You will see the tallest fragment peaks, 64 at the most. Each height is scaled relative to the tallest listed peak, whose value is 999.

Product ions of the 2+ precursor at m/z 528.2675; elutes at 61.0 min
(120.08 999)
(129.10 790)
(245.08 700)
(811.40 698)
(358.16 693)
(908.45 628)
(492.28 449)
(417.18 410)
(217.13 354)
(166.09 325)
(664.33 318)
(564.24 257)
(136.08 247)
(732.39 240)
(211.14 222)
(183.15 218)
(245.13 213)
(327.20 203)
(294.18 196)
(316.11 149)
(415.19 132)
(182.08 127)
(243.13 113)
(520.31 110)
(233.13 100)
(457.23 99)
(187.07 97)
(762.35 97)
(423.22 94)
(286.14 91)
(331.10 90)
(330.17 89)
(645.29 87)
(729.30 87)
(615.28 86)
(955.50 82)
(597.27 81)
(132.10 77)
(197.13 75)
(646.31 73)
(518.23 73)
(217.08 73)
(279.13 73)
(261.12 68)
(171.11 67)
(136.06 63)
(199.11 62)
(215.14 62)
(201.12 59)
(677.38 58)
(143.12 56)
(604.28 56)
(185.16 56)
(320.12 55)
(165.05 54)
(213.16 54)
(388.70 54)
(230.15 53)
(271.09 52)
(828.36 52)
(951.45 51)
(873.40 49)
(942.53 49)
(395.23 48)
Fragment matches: 166.09 is y(1), 294.18 is y(2), 395.23 is y(3), 492.28 is y(4), 664.33 is y(6), 811.40 is y(7), 908.45 is y(8), 245.13 is b(2), 564.24 is b(5), 762.35 is b(7), 646.31 is y(6)-18, 217.13 is a(2), 320.12 is internal FGD, 327.20 is internal PTK, 417.18 is internal PFGD, 615.28 is internal PFGDPT
Call: FPFGDPTKF (99%)
Mods: none
Molecular formula: C53H70N10O13
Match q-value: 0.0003
Species: Homo sapiens
Precursor neutral mass: 1054.520 Da

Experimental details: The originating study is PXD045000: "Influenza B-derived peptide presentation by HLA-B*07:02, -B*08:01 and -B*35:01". organism=Homo sapiens. Recorded for this sample: strain: C1R.B*35:01; material: B-lymphoblastoid cells; genotype: transfected with HLA-B*35:01; treatment: uninfected; extract: HLA class I peptides immunopurified with W6/32 antibody; fraction: pool 8. Note that the peptides were measured with no protease digestion. Instrument: Q Exactive.